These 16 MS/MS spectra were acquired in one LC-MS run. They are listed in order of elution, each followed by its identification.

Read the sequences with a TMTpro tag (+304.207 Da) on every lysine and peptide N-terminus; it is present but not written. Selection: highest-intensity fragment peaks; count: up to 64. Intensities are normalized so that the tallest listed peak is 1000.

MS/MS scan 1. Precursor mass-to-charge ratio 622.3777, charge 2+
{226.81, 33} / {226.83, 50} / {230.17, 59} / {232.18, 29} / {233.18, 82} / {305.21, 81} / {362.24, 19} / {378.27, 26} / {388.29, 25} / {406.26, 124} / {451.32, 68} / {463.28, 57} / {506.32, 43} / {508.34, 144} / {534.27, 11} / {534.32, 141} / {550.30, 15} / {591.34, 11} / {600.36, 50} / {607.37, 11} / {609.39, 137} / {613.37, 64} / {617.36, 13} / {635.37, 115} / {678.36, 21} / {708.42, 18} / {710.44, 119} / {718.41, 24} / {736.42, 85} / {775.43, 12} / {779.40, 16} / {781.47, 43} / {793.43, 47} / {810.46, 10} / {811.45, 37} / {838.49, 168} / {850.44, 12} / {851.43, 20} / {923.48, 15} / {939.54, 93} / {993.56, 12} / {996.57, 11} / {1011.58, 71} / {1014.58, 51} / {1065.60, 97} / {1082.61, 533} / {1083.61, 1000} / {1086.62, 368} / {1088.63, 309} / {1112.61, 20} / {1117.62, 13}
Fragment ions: 451.32 y1 +K, 508.34 y2 +G, 609.39 y3 +T, 710.44 y4 +T, 781.47 y5 +A, 838.49 y6 +G, 406.26 b1 +T, 463.28 b2 +G, 534.32 b3 +A, 635.37 b4 +T, 736.42 b5 +T, 793.43 b6 +G, 617.36 b4-H2O, 718.41 b5-H2O, 775.43 b6-H2O, 378.27 a1, 506.32 a3, 607.37 a4, 708.42 a5, 613.37 prec-H2O(2+), 305.21 whole tag
What it could be:
- TGATTGK, probability 99%
Elemental formula: C41[13C]14H96N10[15N]4O17 | Intensity explained: 33% | Species: Bdellovibrio bacteriovorus

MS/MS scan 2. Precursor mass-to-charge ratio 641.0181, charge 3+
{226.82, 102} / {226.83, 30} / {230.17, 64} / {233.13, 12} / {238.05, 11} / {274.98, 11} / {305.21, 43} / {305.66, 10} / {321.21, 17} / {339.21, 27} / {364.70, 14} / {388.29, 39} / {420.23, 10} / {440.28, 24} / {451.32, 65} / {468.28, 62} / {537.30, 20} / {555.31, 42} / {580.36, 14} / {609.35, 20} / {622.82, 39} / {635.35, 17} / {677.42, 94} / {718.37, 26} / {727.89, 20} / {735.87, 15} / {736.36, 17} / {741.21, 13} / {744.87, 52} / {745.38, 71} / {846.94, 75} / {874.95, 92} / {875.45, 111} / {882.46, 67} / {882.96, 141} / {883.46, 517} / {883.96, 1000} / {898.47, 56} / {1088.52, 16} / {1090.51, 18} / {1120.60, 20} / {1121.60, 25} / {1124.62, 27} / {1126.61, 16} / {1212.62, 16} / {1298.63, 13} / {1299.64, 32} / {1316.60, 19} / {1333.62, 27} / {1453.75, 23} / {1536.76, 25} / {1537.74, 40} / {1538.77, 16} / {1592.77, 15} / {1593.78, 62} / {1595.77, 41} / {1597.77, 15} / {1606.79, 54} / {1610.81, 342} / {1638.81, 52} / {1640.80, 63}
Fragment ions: 451.32 y1 +K, 580.36 y2 +E, 677.42 y3 +P, 339.21 y3(2+), 1453.75 y10, 468.28 b1 +Y, 555.31 b2 +S, 718.37 b3 +Y, 1088.52 b7, 622.82 b8(2+) +R, 735.87 b10(2+) +PE, 537.30 b2-H2O, 440.28 a1, 635.35 prec-NH3(3+), 305.21 whole tag, 736.36 b10(2+)+i
What it could be:
- YSYNNAARPEK, probability 90%
Elemental formula: C73[13C]14H135N19[15N]4O25 | Intensity explained: 13% | Species: Bdellovibrio bacteriovorus

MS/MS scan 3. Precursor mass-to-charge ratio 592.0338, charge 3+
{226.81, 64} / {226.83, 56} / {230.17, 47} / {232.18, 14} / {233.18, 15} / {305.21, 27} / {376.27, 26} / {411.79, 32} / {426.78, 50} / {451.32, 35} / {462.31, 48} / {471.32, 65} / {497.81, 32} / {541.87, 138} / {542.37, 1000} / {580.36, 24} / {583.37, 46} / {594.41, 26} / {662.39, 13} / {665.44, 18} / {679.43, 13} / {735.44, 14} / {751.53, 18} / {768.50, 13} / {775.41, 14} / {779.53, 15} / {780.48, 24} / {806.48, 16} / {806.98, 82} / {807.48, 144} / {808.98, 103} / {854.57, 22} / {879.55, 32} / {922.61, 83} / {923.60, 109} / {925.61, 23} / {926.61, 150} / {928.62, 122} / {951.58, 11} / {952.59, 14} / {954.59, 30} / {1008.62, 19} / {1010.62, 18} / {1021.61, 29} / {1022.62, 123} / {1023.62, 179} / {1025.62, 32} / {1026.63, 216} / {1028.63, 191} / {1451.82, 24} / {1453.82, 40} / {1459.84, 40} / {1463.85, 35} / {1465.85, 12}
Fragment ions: 451.32 y1 +K, 580.36 y2 +E, 679.43 y3 +V, 780.48 y4 +T, 426.78 b2(2+) +KD, 497.81 b4(2+) +AA, 662.39 b7(2+) +TVE, 305.21 whole tag
What it could be:
- KDAATVEK, probability 90%
Elemental formula: C60[13C]21H139N13[15N]6O23 | Intensity explained: 6% | Species: Bdellovibrio bacteriovorus

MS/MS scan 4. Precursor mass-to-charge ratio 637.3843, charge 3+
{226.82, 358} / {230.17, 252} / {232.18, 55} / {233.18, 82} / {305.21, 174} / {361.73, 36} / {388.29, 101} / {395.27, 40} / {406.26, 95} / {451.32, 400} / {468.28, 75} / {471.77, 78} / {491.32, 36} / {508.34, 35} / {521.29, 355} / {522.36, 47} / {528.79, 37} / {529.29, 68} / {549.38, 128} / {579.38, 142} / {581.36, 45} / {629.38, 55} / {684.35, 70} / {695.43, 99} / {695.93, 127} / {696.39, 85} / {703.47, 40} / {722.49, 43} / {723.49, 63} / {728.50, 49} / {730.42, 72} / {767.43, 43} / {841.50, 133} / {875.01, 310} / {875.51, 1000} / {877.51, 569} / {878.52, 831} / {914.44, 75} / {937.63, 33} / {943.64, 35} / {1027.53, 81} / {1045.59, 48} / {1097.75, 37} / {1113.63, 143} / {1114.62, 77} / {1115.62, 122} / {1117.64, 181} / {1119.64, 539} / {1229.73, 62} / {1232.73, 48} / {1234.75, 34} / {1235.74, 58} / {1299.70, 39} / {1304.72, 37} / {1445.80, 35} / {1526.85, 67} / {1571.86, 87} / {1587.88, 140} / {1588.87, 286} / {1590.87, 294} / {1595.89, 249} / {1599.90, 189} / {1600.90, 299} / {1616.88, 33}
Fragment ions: 451.32 y1 +K, 1097.75 y4 +TLK, 549.38 y4(2+), 695.43 y6(2+) +YE, 406.26 b1 +T, 521.29 b2 +D, 684.35 b3 +Y, 914.44 b5 +ET, 1027.53 b6 +L, 730.42 b7(2+) +K, 305.21 whole tag, 695.93 y6(2+)+i
What it could be:
- TDYETLKK, probability 90%
Elemental formula: C68[13C]21H147N13[15N]6O25 | Intensity explained: 18% | Species: Bdellovibrio bacteriovorus

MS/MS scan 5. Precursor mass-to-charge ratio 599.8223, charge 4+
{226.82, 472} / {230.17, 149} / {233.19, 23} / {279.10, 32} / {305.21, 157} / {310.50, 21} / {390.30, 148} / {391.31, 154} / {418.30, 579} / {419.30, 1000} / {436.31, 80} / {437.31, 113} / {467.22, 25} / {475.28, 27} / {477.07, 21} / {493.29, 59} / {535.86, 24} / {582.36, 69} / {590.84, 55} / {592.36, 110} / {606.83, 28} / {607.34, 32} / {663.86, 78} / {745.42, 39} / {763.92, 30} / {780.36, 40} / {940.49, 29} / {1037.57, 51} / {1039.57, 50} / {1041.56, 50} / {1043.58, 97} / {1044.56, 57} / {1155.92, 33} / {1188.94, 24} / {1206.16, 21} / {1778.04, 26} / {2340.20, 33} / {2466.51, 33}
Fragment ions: 780.36 y7, 606.83 y8(2+) +K, 663.86 y9(2+) +N, 763.92 y11(2+) +SI, 493.29 b2 +ST, 592.36 b3 +V, 475.28 b2-H2O, 305.21 whole tag, 607.34 y8(2+)+i
What it could be:
- STVYDSINKGQEGSFR, probability 90%
Elemental formula: C92[13C]14H168N24[15N]4O34 | Intensity explained: 14% | Species: Bdellovibrio bacteriovorus

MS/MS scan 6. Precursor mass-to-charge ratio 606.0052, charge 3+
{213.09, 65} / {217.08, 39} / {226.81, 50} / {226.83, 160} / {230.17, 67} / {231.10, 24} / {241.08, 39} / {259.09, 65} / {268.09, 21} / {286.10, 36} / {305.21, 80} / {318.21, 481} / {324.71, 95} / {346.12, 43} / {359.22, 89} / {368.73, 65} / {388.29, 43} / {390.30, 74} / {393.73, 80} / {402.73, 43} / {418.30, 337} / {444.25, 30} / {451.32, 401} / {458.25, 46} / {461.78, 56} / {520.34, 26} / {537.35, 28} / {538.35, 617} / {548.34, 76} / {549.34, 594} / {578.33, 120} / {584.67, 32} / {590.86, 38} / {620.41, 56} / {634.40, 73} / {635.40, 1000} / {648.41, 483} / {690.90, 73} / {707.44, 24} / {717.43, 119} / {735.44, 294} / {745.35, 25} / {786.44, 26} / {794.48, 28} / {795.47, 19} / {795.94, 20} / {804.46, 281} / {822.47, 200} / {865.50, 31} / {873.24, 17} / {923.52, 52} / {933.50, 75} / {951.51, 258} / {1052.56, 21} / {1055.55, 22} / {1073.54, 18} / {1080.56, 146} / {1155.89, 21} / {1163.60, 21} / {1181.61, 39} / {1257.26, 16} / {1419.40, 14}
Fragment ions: 451.32 y1 +K, 538.35 y2 +S, 635.40 y3 +P, 318.21 y3(2+), 368.73 y4(2+) +T, 865.50 y5 +E, 418.30 b1 +I, 549.34 b2 +M, 648.41 b3 +V, 735.44 b4 +S, 822.47 b5 +S, 951.51 b6 +E, 1080.56 b7 +E, 1181.61 b8 +T, 520.34 y2-H2O, 717.43 b4-H2O, 804.46 b5-H2O, 933.50 b6-H2O, 1163.60 b8-H2O, 390.30 a1, 620.41 a3, 707.44 a4, 794.48 a5, 923.52 a6, 1052.56 a7, 213.09 int(ET-H2O), 217.08 int(SE), 231.10 int(ET), 241.08 int(EE-H2O), 259.09 int(EE), 346.12 int(SEE), 305.21 whole tag
What it could be:
- IMVSSEETPSK, probability 99%
Elemental formula: C66[13C]14H136N14[15N]4O26S | Intensity explained: 81% | Species: Bdellovibrio bacteriovorus

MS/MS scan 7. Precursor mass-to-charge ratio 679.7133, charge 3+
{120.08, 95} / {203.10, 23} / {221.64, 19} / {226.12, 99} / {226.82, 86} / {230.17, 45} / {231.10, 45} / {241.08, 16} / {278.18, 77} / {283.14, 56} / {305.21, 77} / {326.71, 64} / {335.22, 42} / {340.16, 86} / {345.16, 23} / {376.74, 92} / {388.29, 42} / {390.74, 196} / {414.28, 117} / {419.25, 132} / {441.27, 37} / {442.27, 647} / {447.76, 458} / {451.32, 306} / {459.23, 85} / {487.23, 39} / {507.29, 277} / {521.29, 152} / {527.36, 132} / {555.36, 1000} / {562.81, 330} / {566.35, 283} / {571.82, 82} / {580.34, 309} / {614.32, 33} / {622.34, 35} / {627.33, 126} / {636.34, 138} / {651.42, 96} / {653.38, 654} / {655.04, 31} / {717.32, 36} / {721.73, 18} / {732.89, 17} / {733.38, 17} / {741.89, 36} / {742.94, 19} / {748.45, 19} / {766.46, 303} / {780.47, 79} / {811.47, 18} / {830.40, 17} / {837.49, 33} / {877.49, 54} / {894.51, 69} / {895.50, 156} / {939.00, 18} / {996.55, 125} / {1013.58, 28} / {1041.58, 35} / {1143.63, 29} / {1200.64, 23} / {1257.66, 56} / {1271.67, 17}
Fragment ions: 451.32 y1 +K, 566.35 y2 +D, 653.38 y3 +S, 766.46 y4 +L, 895.50 y5 +E, 996.55 y6 +T, 1143.63 y7 +F, 1200.64 y8 +G, 1257.66 y9 +G, 741.89 y11(2+) +PQ, 442.27 b1 +H, 221.64 b1(2+), 555.36 b2 +L, 278.18 b2(2+), 326.71 b3(2+) +P, 780.47 b4 +Q, 390.74 b4(2+), 837.49 b5 +G, 419.25 b5(2+), 894.51 b6 +G, 447.76 b6(2+), 1041.58 b7 +F, 521.29 b7(2+), 571.82 b8(2+) +T, 1271.67 b9 +E, 636.34 b9(2+), 748.45 y4-H2O, 732.89 y11-H2O(2+), 733.38 y11-NH3(2+), 877.49 b6-NH3, 562.81 b8-H2O(2+), 627.33 b9-H2O(2+), 414.28 a1, 527.36 a2, 1013.58 a7, 203.10 int(TE-CO), 226.12 int(PQ), 231.10 int(TE), 283.14 int(PQG), 340.16 int(PQGG), 487.23 int(PQGGF), 120.08 imm. F, 305.21 whole tag
What it could be:
- HLPQGGFTELSDK, probability 99%
Elemental formula: C79[13C]14H147N19[15N]4O27 | Intensity explained: 83% | Species: Bdellovibrio bacteriovorus

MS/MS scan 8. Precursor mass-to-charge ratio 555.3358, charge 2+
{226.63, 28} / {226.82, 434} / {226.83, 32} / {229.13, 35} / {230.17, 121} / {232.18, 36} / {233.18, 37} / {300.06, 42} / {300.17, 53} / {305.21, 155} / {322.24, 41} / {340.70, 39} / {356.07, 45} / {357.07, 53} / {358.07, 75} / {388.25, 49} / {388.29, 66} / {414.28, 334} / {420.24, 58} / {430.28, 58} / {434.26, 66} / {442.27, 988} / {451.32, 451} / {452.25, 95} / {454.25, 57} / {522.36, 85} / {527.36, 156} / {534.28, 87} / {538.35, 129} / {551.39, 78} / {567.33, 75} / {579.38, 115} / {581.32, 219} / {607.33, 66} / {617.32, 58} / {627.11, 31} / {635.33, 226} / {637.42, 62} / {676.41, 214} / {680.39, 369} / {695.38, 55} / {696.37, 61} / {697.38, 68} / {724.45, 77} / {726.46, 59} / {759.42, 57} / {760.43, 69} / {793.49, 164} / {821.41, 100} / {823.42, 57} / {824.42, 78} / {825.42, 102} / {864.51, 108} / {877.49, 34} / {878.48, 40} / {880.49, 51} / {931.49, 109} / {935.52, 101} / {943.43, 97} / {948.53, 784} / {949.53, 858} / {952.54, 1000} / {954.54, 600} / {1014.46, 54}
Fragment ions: 430.28 y4, 676.41 y6 +FV, 434.26 b1 +E, 581.32 b2 +F, 680.39 b3 +V, 864.51 b5 +LA, 229.13 y2-NH3, 300.17 y3-NH3, 305.21 whole tag
What it could be:
- EFVLAAR, probability 90%
Elemental formula: C45[13C]7H85N11[15N]2O13 | Intensity explained: 13% | Species: Bdellovibrio bacteriovorus

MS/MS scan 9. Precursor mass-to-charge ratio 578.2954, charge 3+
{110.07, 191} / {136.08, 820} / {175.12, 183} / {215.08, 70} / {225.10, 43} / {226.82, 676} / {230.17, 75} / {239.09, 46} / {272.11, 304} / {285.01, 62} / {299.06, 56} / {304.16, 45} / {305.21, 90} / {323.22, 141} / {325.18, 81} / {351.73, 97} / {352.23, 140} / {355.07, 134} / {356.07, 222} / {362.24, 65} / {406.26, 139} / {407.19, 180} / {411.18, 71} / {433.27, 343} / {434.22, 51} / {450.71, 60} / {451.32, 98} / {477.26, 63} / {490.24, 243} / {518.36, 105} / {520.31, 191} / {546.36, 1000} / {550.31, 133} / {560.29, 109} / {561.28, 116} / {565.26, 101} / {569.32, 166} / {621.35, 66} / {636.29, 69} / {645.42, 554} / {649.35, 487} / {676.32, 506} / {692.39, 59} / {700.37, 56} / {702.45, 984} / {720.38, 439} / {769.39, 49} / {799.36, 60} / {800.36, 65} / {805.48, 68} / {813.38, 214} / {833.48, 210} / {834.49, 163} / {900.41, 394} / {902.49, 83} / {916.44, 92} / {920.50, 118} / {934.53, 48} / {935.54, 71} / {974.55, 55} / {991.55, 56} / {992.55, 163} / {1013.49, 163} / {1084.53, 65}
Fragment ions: 175.12 y1 +R, 304.16 y2 +E, 490.24 y3 +W, 676.32 y4 +W, 813.38 y5 +H, 407.19 y5(2+), 900.41 y6 +S, 450.71 y6(2+), 1013.49 y7 +L, 1084.53 y8 +A, 406.26 b1 +T, 520.31 b2 +N, 649.35 b3 +E, 720.38 b4 +A, 833.48 b5 +L, 920.50 b6 +S, 902.49 b6-H2O, 621.35 a3, 692.39 a4, 411.18 int(SHW), 110.07 imm. H, 305.21 whole tag
What it could be:
- TNEALSHWWER, probability 99%
Elemental formula: C72[13C]7H114N20[15N]2O22 | Intensity explained: 35% | Species: Bdellovibrio bacteriovorus

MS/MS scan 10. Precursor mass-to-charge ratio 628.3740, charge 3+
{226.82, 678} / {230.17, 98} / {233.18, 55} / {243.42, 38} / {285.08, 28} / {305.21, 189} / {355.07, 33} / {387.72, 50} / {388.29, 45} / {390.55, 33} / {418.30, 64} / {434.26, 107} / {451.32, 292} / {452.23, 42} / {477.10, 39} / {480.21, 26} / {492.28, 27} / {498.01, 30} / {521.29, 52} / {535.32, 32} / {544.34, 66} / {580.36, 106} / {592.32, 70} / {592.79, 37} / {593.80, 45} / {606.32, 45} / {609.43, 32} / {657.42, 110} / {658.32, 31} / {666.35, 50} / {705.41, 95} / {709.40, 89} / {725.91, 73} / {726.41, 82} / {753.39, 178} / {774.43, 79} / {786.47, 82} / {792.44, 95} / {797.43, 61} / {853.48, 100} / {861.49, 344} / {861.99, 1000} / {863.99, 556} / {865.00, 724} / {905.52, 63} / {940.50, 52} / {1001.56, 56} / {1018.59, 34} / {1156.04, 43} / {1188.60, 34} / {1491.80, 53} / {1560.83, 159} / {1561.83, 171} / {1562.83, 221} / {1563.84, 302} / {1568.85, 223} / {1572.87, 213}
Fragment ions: 451.32 y1 +K, 580.36 y2 +E, 709.40 y3 +E, 434.26 b1 +E, 521.29 b2 +S, 592.32 b3 +A, 705.41 b4 +L, 792.44 b5 +S, 905.52 b6 +I, 774.43 b5-H2O, 305.21 whole tag
What it could be:
- ESALSILREEK, probability 90%
Elemental formula: C70[13C]14H145N17[15N]4O26 | Intensity explained: 16% | Species: Bdellovibrio bacteriovorus

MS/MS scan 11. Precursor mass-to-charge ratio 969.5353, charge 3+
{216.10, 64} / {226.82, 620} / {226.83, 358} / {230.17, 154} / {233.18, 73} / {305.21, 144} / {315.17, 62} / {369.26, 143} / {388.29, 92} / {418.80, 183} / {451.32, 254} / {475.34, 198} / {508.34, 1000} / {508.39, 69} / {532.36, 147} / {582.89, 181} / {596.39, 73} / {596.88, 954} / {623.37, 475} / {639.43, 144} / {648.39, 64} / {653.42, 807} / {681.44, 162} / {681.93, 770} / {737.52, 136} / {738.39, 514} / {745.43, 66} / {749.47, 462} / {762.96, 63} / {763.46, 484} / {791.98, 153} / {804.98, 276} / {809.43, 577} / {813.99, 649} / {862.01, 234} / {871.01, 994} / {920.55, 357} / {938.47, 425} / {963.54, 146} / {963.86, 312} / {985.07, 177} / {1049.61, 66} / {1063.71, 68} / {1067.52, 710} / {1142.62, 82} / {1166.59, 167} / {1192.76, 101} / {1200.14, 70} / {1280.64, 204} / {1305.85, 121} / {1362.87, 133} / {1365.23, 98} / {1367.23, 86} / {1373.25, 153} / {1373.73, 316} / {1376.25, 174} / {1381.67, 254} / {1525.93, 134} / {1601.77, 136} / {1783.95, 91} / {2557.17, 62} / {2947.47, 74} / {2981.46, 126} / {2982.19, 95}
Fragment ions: 451.32 y1 +K, 508.34 y2 +G, 623.37 y3 +D, 738.39 y4 +D, 809.43 y5 +A, 938.47 y6 +E, 1067.52 y7 +E, 1166.59 y8 +V, 1280.64 y9 +N, 1381.67 y10 +T, 1601.77 y12 +GY, 737.52 b1 +K, 369.26 b1(2+), 418.80 b2(2+) +V, 475.34 b3(2+) +L, 1063.71 b4 +N, 532.36 b4(2+), 1192.76 b5 +E, 596.88 b5(2+), 1305.85 b6 +L, 653.42 b6(2+), 1362.87 b7 +G, 681.93 b7(2+), 1525.93 b8 +Y, 763.46 b8(2+), 813.99 b9(2+) +T, 871.01 b10(2+) +N, 920.55 b11(2+) +V, 985.07 b12(2+) +E, 1142.62 b15(2+) +EAD, 1200.14 b16(2+) +D, 804.98 b9-H2O(2+), 862.01 b10-H2O(2+), 963.54 prec-H2O(3+), 963.86 prec-NH3(3+), 216.10 int(TN), 315.17 int(TNV), 305.21 whole tag
What it could be:
- KVLNELGYTNVEEADDGK, probability 99%
Elemental formula: C109[13C]21H211N25[15N]6O42 | Intensity explained: 76% | Species: Bdellovibrio bacteriovorus

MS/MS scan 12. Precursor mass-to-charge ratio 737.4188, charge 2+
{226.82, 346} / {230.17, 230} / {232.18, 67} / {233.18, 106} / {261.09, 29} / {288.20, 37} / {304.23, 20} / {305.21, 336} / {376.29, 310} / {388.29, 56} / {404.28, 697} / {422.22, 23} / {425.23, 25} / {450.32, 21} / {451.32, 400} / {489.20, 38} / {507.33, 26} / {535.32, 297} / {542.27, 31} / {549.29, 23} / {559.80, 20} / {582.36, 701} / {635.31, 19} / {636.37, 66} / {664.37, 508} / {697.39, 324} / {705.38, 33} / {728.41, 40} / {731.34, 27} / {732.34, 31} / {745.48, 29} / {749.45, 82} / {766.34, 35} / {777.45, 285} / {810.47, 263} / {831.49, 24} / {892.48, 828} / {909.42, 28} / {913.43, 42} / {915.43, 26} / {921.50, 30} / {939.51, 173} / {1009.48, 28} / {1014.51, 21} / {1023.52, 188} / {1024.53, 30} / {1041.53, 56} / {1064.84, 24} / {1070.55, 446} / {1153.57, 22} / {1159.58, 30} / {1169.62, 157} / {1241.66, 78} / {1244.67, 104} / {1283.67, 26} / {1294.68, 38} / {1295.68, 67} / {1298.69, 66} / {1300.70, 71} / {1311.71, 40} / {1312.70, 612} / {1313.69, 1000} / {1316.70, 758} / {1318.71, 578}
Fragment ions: 451.32 y1 +K, 582.36 y2 +M, 697.39 y3 +D, 810.47 y4 +L, 939.51 y5 +E, 1070.55 y6 +M, 404.28 b1 +V, 535.32 b2 +M, 664.37 b3 +E, 777.45 b4 +L, 892.48 b5 +D, 1023.52 b6 +M, 921.50 y5-H2O, 376.29 a1, 507.33 a2, 636.37 a3, 749.45 a4, 728.41 prec-H2O(2+), 261.09 int(ME), 489.20 int(MELD), 305.21 whole tag
What it could be:
- VMELDMK, probability 99%
Elemental formula: C52[13C]14H114N10[15N]4O18S2 | Intensity explained: 54% | Species: Bdellovibrio bacteriovorus

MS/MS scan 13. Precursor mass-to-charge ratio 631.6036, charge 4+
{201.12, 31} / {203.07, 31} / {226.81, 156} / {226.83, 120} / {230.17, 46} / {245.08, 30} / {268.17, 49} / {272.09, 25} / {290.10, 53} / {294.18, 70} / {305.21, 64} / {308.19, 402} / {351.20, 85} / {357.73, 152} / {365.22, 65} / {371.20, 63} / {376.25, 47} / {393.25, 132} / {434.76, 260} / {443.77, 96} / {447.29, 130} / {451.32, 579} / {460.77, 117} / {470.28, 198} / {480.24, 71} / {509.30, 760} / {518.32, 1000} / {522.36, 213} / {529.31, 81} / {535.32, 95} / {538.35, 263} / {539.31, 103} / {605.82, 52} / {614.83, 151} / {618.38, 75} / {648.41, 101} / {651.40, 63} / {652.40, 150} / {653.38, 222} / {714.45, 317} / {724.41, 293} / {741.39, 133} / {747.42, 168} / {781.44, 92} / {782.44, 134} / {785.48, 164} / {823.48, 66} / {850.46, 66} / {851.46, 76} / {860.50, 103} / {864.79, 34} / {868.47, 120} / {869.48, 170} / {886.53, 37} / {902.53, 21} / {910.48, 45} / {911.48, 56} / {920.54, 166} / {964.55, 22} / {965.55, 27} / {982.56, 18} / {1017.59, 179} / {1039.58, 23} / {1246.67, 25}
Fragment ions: 451.32 y1 +K, 538.35 y2 +S, 653.38 y3 +D, 724.41 y4 +A, 823.48 y5 +V, 920.54 y6 +P, 460.77 y6(2+), 1017.59 y7 +P, 509.30 y7(2+), 376.25 b1 +A, 447.29 b2 +A, 518.32 b3 +A, 714.45 b5 +PV, 785.48 b6 +A, 886.53 b7 +T, 1246.67 b11, 902.53 y6-H2O, 203.07 int(SD), 268.17 int(APV), 272.09 int(SSD-H2O), 290.10 int(SSD), 294.18 int(PPV), 365.22 int(PPVA), 480.24 int(PPVAD), 305.21 whole tag
What it could be:
- AAAPVATASSDIFPPVADSK, probability 99%
Elemental formula: C101[13C]14H185N23[15N]4O35 | Intensity explained: 54% | Species: Bdellovibrio bacteriovorus

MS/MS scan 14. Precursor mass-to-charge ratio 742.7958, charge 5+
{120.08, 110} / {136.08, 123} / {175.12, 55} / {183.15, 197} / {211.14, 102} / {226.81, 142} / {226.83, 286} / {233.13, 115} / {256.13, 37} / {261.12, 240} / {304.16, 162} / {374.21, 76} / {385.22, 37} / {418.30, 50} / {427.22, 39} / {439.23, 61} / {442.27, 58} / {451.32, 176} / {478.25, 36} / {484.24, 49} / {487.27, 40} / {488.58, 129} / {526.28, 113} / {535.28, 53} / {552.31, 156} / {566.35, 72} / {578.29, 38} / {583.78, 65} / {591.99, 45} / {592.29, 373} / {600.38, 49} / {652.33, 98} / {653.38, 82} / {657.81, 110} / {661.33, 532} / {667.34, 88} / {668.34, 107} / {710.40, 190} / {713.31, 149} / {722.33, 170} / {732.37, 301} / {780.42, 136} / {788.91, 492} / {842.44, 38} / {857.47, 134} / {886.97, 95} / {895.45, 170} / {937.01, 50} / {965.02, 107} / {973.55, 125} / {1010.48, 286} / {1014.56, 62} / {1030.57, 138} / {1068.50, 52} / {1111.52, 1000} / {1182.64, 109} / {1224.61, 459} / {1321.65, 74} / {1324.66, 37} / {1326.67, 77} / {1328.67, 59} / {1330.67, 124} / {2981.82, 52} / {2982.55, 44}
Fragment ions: 451.32 y1 +K, 566.35 y2 +D, 653.38 y3 +S, 710.40 y4 +G, 857.47 y5 +F, 668.34 b9(2+), 732.37 b10(2+) +Q, 488.58 b10(3+), 788.91 b11(2+) +I, 526.28 b11(3+), 886.97 b13(2+) +PV, 965.02 b15(2+) +VG, 1014.56 b16(2+) +V, 2982.55 b25-H2O, 256.13 int(PGT), 484.24 int(PGTID), 120.08 imm. F
What it could be:
- GAHALWEEHQIPVVGVPGTIDNDIFGSDK, probability 90%
Elemental formula: C155[13C]14H259N39[15N]4O50 | Intensity explained: 25% | Species: Bdellovibrio bacteriovorus

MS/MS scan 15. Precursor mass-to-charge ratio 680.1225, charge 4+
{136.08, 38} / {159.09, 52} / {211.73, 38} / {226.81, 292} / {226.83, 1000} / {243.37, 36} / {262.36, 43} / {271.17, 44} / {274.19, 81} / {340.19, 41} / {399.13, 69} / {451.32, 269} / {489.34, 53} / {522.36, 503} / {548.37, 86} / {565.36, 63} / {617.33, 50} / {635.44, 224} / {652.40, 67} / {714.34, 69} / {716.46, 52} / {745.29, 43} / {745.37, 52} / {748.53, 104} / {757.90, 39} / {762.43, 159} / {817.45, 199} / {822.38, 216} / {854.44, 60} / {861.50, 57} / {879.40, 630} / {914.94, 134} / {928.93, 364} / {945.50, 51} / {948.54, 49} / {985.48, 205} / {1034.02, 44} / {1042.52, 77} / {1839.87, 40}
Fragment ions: 451.32 y1 +K, 522.36 y2 +A, 635.44 y3 +I, 748.53 y4 +L, 714.34 b9(2+), 822.38 b11(2+) +TD, 879.40 b12(2+) +N, 928.93 b13(2+) +V, 985.48 b14(2+) +L
What it could be:
- FSDEEMREVTDNVLLIAK, probability 90%
Elemental formula: C107[13C]14H199N25[15N]4O38S | Intensity explained: 45% | Species: Bdellovibrio bacteriovorus

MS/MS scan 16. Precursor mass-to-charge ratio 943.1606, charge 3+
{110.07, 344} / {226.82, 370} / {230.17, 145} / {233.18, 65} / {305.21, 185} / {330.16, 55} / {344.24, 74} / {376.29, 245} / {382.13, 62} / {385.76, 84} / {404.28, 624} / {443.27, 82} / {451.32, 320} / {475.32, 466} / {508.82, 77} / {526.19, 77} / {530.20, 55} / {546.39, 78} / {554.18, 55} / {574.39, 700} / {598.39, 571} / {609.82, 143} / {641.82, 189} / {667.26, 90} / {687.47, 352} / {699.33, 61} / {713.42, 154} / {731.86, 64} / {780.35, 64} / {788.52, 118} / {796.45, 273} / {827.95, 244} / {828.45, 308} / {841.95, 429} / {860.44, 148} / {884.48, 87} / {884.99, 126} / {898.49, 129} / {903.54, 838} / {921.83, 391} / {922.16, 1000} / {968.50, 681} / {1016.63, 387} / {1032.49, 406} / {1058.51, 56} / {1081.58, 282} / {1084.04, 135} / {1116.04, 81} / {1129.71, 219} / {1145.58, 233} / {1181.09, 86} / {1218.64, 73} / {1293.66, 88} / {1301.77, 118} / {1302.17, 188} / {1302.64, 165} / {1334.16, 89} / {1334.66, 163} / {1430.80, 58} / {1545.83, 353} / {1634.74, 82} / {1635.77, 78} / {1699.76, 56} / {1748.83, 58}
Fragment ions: 451.32 y1 +K, 598.39 y2 +F, 713.42 y3 +D, 860.44 y4 +M(ox), 1032.49 y6 +GD, 1145.58 y7 +L, 641.82 y8(2+) +H, 699.33 y9(2+) +D, 404.28 b1 +V, 475.32 b2 +A, 574.39 b3 +V, 687.47 b4 +L, 788.52 b5 +T, 903.54 b6 +D, 1016.63 b7 +I, 1129.71 b8 +L, 1430.80 b11 +GDE, 1545.83 b12 +D, 841.95 b13(2+) +H, 898.49 b14(2+) +L, 796.45 y4-CH4SO, 968.50 y6-CH4SO, 1081.58 y7-CH4SO, 1218.64 y8-CH4SO, 609.82 y8-CH4SO(2+), 1634.74 y12-CH4SO, 376.29 a1, 546.39 a3, 921.83 prec-CH4SO(3+), 330.16 int(LTD), 382.13 int(EDH), 110.07 imm. H, 305.21 whole tag, 922.16 prec-CH4SO(3+)+i
What it could be:
- VAVLTDILGDEDHLGDM(ox)DFK, probability 99%
Elemental formula: C112[13C]14H201N25[15N]4O41S | Intensity explained: 76% | Species: Bdellovibrio bacteriovorus

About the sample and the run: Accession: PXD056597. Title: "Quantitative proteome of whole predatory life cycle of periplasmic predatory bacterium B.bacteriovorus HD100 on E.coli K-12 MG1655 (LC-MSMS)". Source organism: Bdellovibrio bacteriovorus HD100. Sample details: strain: HD100 and K-12 MG1655; material: cell pellet; genotype: wild type; medium: Ca/HEPES buffer. Digestion protease: trypsin. The spectra were recorded on Orbitrap Fusion Lumos.